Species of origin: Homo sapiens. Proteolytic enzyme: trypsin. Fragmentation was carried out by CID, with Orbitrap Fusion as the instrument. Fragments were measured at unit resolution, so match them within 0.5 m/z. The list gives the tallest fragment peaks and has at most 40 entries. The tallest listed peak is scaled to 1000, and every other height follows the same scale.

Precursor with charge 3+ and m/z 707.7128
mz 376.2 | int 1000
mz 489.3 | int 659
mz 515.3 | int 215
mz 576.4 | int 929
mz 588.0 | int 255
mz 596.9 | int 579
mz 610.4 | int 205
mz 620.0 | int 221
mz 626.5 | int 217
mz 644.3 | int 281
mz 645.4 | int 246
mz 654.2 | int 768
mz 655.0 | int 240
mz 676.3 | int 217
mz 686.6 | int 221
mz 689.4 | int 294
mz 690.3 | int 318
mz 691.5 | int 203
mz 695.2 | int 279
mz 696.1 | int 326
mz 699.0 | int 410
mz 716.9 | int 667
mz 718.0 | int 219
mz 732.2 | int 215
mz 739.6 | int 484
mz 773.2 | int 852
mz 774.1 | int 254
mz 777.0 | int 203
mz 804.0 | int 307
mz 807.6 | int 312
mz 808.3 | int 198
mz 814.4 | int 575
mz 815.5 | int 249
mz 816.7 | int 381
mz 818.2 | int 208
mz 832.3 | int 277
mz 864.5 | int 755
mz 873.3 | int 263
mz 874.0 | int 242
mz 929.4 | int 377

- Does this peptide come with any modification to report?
  Yes. Modification list: a TMT 6/10/11-plex tag on K17.

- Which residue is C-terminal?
  It is lysine (K).

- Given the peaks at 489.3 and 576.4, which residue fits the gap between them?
  The match is serine (S): gap 87.1, residue mass 87.0.

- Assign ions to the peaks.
  y1 +K(+229.16) 376.2, y2 +I 489.3, y3 +S 576.4, y4 +L 689.4, y8 2+ 596.9, y9 2+ +D 654.2, y11 2+ +GL 739.6, y12 2+ +E 804.0, b5 515.3, b6 +E 644.3, b8 +GL 814.4, b9 +D 929.4, b13 2+ 716.9, b14 2+ +L 773.2, b15 2+ +S 816.7, b16 2+ +I 873.3, b16-H2O 2+ 864.5, b8 isotope 815.5

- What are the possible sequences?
  ITQTAEGLDPENYLSIK(+229.16)
Confidence in the match: 99%